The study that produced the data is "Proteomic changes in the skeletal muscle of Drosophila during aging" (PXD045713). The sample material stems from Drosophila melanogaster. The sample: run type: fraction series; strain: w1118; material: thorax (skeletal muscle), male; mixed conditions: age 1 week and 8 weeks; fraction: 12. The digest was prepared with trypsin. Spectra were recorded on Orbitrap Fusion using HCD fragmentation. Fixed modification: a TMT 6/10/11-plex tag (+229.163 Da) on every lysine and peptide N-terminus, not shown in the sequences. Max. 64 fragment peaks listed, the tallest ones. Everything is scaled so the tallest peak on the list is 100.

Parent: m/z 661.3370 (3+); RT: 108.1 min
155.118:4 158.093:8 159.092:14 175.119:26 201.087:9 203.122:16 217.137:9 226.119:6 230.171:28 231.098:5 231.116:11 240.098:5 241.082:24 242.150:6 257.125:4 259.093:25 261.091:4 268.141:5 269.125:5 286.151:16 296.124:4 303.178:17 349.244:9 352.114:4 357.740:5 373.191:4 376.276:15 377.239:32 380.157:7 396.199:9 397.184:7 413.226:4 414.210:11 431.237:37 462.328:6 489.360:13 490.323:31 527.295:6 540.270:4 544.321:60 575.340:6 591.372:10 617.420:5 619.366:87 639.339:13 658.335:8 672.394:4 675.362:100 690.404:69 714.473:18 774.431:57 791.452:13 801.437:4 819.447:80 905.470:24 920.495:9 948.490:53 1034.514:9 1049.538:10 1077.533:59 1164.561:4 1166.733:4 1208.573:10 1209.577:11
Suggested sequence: FLEAEEEMVMLQQR - 99%
Modified residues: only the fixed ones
Formula: C83[13C]4H141N20[15N]O27S2
Mass error: +2.0 ppm
Intensity explained: 86%
Bonds covered: 13 of 13
Residues whose order the peaks leave open: none
Fragment matches:
y1-NH3	158.093
y1	175.119
int. EA	201.087
int. MV-CO	203.122
tag ion	230.171
int. EE-CO	231.098
int. MV	231.116
int. EE-H2O	241.082
int. LQ	242.150
int. QQ	257.125
int. EE	259.093
int. EM	261.091
y2-NH3	286.151
y2	303.178
a1	349.244
int. MLQ	373.191
b1	377.239
y3-H2O	413.226
y3-NH3	414.210
y3	431.237
a2	462.328
b2	490.323
y4-NH3	527.295
y4	544.321
a3	591.372
b3	619.366
y5-NH3	658.335
b4-H2O	672.394
y5	675.362
b4	690.404
y6	774.431
a5	791.452
b5-H2O	801.437
b5	819.447
y7	905.470
a6	920.495
b6	948.490
y8	1034.514
a7	1049.538
b7	1077.533
b8	1208.573
b8 M+1	1209.577